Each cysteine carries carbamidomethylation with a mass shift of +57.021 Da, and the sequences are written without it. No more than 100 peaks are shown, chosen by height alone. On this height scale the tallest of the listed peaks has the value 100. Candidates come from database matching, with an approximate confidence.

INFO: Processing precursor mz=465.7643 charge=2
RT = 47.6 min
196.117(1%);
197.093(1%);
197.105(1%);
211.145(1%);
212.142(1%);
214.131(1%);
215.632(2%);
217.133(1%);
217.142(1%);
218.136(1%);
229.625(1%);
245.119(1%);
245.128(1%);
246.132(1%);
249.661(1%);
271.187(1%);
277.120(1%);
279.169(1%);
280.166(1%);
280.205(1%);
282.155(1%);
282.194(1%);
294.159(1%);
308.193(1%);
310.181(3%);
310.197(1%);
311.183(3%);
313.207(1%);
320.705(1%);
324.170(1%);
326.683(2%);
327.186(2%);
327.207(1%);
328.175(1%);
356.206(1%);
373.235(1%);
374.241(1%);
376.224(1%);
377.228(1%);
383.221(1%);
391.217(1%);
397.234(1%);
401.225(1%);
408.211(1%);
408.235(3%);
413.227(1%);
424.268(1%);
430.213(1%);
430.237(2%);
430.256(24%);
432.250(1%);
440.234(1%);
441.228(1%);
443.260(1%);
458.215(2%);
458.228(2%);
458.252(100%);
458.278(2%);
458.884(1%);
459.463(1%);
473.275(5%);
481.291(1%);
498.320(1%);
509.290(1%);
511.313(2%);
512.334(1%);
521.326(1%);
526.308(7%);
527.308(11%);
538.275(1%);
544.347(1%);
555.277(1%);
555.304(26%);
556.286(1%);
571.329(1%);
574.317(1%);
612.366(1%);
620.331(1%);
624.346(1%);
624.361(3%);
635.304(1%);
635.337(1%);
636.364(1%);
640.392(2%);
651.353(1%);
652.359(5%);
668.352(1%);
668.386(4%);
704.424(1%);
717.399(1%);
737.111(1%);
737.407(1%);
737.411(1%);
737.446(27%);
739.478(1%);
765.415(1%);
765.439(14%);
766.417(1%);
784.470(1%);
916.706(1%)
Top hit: GRPFPPLF
Probability: 0.99
Mods: none
Chemical formula: C47H67N11O9
Share of listed intensity explained: 78%
Precursor neutral mass: 929.514 Da
Specificity: one end was not made by the enzyme
Residues whose order the peaks leave open: G1-R2, P3-F4
Peak annotations: 196.117 -> b2-H2O+; 197.105 -> b2-NH3+; 211.145 -> internal-PL; 214.131 -> b2+; 217.133 -> internal-PF-CO; 245.128 -> internal-PF; 279.169 -> y2+; 294.159 -> b3-NH3+; 326.683 -> b6++; 376.224 -> y3+; 383.221 -> b7++; 430.256 -> a4+; 441.228 -> b4-NH3+; 458.252 -> b4+; 473.275 -> y4+; 527.308 -> a5+; 538.275 -> b5-NH3+; 555.304 -> b5+; 624.361 -> a6+; 635.337 -> b6-NH3+; 652.359 -> b6+; 717.399 -> y6+; 737.446 -> a7+; 765.439 -> b7+

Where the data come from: Sampled organism(s): Arabidopsis thaliana. The study maps in vitro phosphorylation sites of the Arabidopsis phosphatase BSU1 (Kelch domain, phosphatase domain and full-length protein) expressed in baculovirus-infected insect cells. The proteins were analysed alone (control) or after incubation with the GSK3 kinase BIN2 expressed in E. coli, with ATP and MgCl2. Enzyme: chymotrypsin.